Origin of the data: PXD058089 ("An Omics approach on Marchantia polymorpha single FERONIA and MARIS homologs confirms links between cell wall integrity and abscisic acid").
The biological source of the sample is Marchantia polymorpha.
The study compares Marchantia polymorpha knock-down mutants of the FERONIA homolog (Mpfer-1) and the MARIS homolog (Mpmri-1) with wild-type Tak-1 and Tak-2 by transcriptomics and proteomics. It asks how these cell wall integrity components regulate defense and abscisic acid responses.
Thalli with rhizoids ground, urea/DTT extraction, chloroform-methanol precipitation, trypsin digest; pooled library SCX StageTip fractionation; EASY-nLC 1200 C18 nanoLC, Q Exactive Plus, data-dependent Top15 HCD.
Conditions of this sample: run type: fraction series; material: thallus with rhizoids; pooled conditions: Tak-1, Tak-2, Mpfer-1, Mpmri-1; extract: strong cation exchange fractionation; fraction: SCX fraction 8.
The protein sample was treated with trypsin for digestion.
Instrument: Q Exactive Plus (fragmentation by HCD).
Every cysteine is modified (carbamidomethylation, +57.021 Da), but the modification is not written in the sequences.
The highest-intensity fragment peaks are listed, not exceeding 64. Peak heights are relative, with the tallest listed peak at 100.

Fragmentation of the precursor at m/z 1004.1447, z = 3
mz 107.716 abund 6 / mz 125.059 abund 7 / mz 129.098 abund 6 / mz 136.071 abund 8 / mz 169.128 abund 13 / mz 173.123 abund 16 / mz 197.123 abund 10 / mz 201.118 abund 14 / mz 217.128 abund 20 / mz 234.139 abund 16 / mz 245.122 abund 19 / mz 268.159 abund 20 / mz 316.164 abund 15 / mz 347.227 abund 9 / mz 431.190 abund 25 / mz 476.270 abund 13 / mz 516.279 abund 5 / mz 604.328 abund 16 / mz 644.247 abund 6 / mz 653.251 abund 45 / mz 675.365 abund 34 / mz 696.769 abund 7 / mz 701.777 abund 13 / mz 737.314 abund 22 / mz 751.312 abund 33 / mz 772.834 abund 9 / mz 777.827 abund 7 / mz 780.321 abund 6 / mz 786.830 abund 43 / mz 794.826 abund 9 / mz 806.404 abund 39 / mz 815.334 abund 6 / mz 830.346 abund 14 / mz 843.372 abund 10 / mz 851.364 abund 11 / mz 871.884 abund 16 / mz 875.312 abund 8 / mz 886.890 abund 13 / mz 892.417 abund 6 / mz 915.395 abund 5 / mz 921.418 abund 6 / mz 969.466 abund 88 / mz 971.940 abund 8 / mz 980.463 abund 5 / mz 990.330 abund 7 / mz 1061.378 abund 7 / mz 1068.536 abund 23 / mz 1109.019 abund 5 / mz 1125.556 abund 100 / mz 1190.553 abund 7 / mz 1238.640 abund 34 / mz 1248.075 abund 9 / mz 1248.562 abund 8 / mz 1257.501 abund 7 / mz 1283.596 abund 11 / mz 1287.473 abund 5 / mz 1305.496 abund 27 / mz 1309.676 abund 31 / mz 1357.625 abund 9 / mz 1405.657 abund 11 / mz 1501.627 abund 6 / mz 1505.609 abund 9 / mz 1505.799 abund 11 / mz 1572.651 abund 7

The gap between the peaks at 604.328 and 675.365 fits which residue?
The gap is 71.037, which matches alanine (A), residue mass 71.037.

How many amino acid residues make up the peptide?
Residues: 28.

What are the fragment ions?
- internal PFA, 316.164
- y3, 347.227
- internal PFAD, 431.190
- y4, 476.270
- b5, 516.279
- y5, 604.328
- y6, 675.365
- y7, 806.404
- b16++, 851.364
- b17++, 886.890
- y8, 969.466
- b19++, 971.940
- y9, 1068.536
- y21++, 1109.019
- y10, 1125.556
- y22++, 1190.553
- y11, 1238.640
- y23++, 1248.075
- y24++, 1283.596
- y12, 1309.676
- y26++, 1405.657
- b14, 1505.609
- y14, 1505.799

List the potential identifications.
LSPFADYGEAHDSDPVALGVYMAQELSK
Estimated confidence: 99%